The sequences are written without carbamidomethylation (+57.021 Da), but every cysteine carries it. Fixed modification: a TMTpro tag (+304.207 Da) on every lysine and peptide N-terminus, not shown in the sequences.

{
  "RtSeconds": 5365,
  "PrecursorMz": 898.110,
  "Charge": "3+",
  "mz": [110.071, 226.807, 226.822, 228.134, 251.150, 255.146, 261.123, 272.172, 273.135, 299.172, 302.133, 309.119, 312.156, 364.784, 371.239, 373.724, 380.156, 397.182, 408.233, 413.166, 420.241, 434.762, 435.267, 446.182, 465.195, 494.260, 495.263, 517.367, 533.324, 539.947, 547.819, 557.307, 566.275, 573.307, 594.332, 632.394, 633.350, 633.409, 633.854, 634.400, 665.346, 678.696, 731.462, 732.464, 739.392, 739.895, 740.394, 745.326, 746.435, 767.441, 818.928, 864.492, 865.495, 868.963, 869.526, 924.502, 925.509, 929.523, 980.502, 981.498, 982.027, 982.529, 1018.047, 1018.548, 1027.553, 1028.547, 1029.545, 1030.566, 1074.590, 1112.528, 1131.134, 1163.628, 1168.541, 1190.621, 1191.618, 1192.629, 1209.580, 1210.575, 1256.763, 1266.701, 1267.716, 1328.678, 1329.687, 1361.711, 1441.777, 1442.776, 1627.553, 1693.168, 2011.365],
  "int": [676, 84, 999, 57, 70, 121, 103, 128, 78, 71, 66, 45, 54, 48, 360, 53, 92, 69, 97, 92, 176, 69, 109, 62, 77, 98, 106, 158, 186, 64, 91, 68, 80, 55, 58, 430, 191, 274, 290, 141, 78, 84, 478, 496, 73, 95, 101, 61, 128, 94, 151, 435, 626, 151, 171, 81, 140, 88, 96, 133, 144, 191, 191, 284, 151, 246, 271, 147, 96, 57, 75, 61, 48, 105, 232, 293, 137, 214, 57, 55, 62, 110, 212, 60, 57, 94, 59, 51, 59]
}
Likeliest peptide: AEQISM[Oxidation]IFQDPMTSLNPYMR (confidence 90%)
Modified residues: oxidation on M6
Molecular formula: C111[13C]7H187N27[15N]2O36S3
Calculated monoisotopic mass: 2691.3031 Da
Share of listed intensity explained: 6%
Bond coverage: 7 of 19
Neutral mass: 2691.308 Da
Identified fragments: {"y4+": 566.275, "b3+": 633.350, "b4+": 746.435, "b6+": 980.502, "y8+": 981.498, "y9+": 1112.528, "y10+": 1209.580}
Probably co-isolated: DLVVHPGAGNPDGTVLNALLHYYPPIADVPR [z=4] - y2+ 272.172, y3+ 371.239, b2+ 533.324, y5+ 557.307, b3+ 632.394, b4+ 731.462, y7+ 767.441, y8+ 864.492, y9+ 1027.553, y10+ 1190.621

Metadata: enzyme=trypsin. MS/MS acquired on Orbitrap Fusion Lumos.